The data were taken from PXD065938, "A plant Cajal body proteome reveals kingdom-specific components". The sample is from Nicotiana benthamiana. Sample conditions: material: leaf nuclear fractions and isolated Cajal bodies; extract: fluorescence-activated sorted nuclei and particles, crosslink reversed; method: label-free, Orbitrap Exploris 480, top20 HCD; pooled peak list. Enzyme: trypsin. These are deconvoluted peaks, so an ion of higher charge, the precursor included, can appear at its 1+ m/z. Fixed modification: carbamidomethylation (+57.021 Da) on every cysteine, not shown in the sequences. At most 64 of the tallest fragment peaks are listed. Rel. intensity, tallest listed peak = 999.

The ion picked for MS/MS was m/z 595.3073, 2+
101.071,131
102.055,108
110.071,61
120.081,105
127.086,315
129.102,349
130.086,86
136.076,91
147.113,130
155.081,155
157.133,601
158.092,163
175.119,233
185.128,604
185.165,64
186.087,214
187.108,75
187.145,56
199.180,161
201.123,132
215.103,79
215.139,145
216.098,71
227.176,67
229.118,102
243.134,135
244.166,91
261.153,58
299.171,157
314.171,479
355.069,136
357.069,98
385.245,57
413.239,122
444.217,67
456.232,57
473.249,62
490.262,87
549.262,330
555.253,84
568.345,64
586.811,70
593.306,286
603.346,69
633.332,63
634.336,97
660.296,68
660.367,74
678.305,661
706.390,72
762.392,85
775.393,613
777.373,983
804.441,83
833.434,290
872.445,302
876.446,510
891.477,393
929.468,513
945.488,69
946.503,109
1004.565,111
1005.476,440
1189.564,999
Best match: ALEVVESESAR, probability 0.99
Modified residues: none; Precursor mass error: +1.2 ppm; Backbone bonds with an ion: 6 of 10; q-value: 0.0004; From protein: Rubisco accumulation factor 2, chloroplastic-like (LOC104216542, A0A1U7VEY2); Observed mass: 1188.600 Da; Residues whose order the peaks leave open: A1-L2, S7-A10
Fragment ions: 777.373 y7, 678.305 y6, 185.128 b2, 157.133 a2, 876.446 y8, 314.171 b3, 1005.476 y9, 549.262 y5, 175.119 y1, 158.092 y1-NH3, 413.239 b4, 102.055 imm E, 660.296 y6-H2O, 444.217 y4-H2O, 385.245 a4